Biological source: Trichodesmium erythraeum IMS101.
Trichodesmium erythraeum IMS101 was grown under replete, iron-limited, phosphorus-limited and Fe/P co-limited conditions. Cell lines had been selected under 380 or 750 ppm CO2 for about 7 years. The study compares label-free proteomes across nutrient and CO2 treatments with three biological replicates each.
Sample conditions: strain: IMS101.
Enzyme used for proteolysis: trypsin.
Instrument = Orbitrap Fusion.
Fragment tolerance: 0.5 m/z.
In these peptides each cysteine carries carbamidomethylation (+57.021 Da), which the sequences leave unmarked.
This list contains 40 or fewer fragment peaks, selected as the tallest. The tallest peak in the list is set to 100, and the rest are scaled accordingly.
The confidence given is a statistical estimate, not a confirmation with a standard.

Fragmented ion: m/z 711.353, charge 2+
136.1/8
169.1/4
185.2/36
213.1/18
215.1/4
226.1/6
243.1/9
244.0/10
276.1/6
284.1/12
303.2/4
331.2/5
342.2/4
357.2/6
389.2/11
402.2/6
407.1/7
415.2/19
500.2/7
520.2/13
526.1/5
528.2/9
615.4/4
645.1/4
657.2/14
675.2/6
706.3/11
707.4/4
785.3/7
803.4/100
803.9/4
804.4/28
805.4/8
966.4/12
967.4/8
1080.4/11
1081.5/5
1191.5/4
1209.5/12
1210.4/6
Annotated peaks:
276.1	y2 +EK
389.2	y3 +L
520.2	y4 +M
706.3	y6 +GE
803.4	y7 +P
402.2	y7^2
966.4	y8 +Y
1080.4	y9 +N
1209.5	y10 +E
213.1	b2 +VL
342.2	b3 +E
785.3	y7-H2O
1191.5	y10-H2O
185.2	a2
136.1	imm. Y
707.4	y6 M+1
967.4	y8 M+1
1081.5	y9 M+1
1210.4	y10 M+1
First choice: VLENYPGEMLEK
Certainty: very strong
Formula: C63H100N14O21S; Calculated monoisotopic mass: 1420.6908 Da; Matched intensity: 62%; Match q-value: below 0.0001; From protein: SSU ribosomal protein S1P (Tery_2502, Q111W5); Location: 270-281; Species: Trichodesmium erythraeum